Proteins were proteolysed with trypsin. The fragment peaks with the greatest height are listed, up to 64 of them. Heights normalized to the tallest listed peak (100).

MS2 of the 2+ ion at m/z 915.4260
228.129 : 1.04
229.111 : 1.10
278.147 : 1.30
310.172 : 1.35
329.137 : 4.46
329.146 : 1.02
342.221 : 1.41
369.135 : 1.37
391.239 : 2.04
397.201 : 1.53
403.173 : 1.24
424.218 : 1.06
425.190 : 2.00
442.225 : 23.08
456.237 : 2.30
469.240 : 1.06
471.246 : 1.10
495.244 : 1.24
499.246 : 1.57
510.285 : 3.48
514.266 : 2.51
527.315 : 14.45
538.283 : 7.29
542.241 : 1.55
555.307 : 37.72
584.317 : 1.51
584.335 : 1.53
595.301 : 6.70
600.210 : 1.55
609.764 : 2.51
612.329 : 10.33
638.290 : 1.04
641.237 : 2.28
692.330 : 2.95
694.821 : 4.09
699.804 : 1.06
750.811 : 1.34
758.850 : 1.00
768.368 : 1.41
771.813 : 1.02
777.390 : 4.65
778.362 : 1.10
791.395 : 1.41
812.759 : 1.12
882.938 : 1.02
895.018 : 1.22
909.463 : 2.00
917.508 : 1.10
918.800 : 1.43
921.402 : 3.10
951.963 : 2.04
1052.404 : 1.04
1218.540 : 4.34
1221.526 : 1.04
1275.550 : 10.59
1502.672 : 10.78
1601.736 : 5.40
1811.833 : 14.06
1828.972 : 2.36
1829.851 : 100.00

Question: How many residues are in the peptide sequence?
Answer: A total of 17 residues.

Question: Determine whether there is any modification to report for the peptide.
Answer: Negative.

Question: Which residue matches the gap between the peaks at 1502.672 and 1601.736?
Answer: The residue matching the gap of 99.064 is valine (V), residue mass 99.068.

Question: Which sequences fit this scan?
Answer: LDVNIGPAENDGEDLMK, firm, 99%

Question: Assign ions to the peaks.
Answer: 310.172 [b3-H2O] | 329.146 [internal-DVN] | 391.239 [y3] | 424.218 [b4-H2O] | 442.225 [b4] | 527.315 [a5] | 538.283 [b5-NH3] | 555.307 [b5] | 584.335 [a6] | 595.301 [b6-NH3] | 609.764 [y11^2+] | 612.329 [b6] | 638.290 [y12^2+] | 692.330 [y6] | 694.821 [y13^2+] | 909.463 [b9] | 921.402 [y8] | 1218.540 [y11] | 1275.550 [y12] | 1502.672 [y14] | 1601.736 [y15] | 1829.851 [prec]

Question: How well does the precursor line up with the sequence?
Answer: Theoretical m/z = 915.4329, thus error = -7.6 ppm.